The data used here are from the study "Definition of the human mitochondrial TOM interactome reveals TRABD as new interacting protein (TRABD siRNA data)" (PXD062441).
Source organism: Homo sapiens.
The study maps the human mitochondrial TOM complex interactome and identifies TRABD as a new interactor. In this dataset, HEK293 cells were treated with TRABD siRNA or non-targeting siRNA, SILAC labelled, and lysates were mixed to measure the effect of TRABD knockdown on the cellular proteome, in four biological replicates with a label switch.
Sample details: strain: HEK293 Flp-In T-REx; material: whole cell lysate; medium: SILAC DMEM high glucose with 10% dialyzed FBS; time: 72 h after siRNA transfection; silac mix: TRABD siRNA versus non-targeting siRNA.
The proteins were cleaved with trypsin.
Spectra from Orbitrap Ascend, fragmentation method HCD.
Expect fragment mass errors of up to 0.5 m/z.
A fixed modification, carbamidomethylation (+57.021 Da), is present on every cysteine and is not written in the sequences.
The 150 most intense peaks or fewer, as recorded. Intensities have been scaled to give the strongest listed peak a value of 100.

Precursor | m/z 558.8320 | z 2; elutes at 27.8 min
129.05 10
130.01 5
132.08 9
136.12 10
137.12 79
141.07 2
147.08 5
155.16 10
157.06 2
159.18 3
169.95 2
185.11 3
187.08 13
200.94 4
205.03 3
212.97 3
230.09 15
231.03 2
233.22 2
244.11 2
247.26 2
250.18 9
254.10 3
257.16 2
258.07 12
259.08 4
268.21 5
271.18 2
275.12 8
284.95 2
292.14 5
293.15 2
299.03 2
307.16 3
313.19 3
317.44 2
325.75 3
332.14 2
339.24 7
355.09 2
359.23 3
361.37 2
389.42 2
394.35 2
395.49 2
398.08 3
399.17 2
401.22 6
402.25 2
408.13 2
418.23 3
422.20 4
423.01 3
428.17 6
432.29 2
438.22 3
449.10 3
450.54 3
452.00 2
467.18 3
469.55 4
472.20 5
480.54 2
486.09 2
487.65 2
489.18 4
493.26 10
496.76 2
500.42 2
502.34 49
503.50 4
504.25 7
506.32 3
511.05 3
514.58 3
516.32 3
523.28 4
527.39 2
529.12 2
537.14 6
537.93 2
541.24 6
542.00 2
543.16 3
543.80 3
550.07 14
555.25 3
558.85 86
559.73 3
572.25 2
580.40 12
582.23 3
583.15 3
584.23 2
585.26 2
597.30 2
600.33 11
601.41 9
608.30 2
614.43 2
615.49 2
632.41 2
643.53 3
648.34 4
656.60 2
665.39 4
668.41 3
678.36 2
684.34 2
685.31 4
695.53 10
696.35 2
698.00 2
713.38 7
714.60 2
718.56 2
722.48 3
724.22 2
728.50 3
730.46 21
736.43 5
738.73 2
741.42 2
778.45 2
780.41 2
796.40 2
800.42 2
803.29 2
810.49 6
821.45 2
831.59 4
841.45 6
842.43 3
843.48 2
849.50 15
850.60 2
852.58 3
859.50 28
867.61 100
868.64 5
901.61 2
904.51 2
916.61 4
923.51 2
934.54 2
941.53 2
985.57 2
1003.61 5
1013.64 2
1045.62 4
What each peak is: {"155.16": "y1+", "268.21": "y2+", "339.24": "y3+", "580.40": "y5+", "695.53": "y6+", "810.49": "y7+", "867.61": "y8+", "1003.61": "y9+", "502.34": "y9++", "250.18": "b2+", "307.16": "b3+", "422.20": "b4+", "849.50": "b8+", "137.12": "y1-H2O+", "233.22": "b2-NH3+", "550.07": "precursor-H2O++", "696.35": "y6+ 13C", "850.60": "b8+ 13C", "868.64": "y8+ 13C"}
Putative peptide: LK[Label:13C(6)15N(2)]GDDLQAIK[Label:13C(6)15N(2)]
Confidence in the match: 0.99
Not ruled out: none close
Theoretical neutral mass: 1115.6521 Da
Error: -2.4 ppm
Share of listed intensity explained: 37%
Cleavages seen: 8 of 9
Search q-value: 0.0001